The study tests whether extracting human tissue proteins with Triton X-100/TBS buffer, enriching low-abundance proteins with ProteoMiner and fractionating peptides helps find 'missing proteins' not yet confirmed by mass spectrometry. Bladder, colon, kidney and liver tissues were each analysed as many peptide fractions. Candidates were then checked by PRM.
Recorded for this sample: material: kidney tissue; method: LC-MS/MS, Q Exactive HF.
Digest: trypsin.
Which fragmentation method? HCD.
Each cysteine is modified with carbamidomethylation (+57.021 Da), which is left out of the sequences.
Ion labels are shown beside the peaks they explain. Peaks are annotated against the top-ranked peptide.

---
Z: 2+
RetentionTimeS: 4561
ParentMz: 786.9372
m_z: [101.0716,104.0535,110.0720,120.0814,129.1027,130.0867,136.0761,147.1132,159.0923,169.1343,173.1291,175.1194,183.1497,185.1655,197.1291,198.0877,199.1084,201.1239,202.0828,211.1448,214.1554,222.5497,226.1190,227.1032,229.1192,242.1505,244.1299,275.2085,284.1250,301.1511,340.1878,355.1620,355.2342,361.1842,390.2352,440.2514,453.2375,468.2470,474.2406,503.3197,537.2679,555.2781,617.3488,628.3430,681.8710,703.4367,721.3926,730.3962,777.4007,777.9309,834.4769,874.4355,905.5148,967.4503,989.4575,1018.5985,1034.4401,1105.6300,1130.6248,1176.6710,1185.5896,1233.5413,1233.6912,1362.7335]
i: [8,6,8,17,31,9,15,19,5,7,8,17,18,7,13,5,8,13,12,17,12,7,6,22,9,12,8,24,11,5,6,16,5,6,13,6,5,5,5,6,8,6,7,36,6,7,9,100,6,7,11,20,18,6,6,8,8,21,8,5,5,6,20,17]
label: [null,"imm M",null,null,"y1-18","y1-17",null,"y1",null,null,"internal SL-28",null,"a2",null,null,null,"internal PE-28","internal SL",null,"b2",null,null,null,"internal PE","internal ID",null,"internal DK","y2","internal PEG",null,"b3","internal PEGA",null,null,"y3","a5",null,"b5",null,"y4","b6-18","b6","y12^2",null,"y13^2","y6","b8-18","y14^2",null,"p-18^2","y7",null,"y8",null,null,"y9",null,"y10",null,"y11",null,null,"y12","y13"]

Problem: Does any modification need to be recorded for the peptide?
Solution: No, nothing to report.

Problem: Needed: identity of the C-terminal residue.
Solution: K = lysine.

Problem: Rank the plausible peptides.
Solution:
1. IPEGASLAMSLIDKK (99%)

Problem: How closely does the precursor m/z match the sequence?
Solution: Theoretical m/z = 786.9369, thus error = +0.4 ppm.